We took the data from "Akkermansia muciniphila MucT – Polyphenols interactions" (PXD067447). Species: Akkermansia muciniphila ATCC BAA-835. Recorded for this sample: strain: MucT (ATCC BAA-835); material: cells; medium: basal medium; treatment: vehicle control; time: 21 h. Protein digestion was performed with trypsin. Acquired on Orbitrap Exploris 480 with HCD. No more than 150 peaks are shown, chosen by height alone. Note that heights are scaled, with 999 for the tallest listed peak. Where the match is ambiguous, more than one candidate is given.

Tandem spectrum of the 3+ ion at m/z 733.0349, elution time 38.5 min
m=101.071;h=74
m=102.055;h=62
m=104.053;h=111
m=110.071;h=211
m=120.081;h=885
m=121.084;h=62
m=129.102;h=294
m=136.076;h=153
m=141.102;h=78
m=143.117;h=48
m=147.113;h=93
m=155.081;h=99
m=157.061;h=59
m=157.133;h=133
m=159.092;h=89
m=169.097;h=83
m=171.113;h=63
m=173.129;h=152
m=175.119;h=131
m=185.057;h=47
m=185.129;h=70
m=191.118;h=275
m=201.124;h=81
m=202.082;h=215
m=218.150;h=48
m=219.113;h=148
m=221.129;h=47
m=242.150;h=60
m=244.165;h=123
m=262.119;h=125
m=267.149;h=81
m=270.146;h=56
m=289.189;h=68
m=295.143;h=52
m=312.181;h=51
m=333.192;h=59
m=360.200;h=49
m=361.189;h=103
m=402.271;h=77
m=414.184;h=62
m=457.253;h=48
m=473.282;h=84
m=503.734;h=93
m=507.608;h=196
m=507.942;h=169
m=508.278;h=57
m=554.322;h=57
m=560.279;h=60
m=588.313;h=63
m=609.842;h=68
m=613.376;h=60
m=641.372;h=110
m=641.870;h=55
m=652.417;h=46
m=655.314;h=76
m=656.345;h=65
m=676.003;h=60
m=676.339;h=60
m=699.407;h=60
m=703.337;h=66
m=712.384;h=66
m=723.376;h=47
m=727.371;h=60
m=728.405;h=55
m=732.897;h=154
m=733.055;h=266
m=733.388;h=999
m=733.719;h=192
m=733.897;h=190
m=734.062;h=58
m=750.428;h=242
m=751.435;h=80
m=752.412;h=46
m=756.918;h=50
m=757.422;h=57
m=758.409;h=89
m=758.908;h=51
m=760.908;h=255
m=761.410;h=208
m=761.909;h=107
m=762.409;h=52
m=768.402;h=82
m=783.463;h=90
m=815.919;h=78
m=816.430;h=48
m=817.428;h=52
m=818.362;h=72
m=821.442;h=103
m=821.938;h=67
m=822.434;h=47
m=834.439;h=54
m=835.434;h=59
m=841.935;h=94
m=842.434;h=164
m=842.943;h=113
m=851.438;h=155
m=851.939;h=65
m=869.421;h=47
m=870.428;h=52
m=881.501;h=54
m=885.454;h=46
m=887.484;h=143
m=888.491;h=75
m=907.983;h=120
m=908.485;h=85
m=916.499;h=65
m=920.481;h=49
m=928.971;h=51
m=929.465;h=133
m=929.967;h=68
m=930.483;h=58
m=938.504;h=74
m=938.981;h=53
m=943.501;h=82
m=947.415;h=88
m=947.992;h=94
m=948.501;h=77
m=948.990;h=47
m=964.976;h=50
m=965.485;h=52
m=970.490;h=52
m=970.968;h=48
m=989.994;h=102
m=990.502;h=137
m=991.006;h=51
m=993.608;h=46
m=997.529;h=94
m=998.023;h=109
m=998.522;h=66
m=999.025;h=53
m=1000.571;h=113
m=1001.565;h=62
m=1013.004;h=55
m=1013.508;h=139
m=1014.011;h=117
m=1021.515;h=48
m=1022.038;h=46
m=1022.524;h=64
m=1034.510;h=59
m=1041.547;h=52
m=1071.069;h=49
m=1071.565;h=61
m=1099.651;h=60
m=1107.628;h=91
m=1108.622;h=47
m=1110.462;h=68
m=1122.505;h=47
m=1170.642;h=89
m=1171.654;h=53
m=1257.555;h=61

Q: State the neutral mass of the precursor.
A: That works out to 2196.083 Da: (m/z − 1.00728) × 3.

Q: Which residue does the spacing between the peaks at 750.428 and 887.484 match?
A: Peak-to-peak difference 137.056; matches histidine (H), residue mass 137.059.

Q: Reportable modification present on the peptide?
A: Nope.

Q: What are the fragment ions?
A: y1 175.119, y2 312.181, y6 750.428, y7 887.484, y8 1000.571, y9 1099.651, y12(2+) 699.407, y13(2+) 756.918, y14(2+) 821.442, y17(2+) 989.994, b2 219.113, b16-17(2+) 870.428, a2 191.118, Q immonium 101.071, E immonium 102.055, H immonium 110.071, F immonium 120.081, F immonium M+1 121.084, y6 M+1 751.435, y13(2+) M+1 757.422, y14(2+) M+1 821.938, y14(2+) M+2 822.434, y7 M+1 888.491, y17(2+) M+1 990.502, y17(2+) M+2 991.006, y8 M+1 1001.565

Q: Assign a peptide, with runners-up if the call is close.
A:
- AFCSFEDVQAVIHPVLEHR | 99%
Probable second peptide in the scan: ALGYMEKPCEIAQSIPASSPEDFNAKLLHDLDR, 5+, precursor 732.57. Ions: b2 185.129, b3 242.150, y5 655.314, y6 768.402, b10 1122.505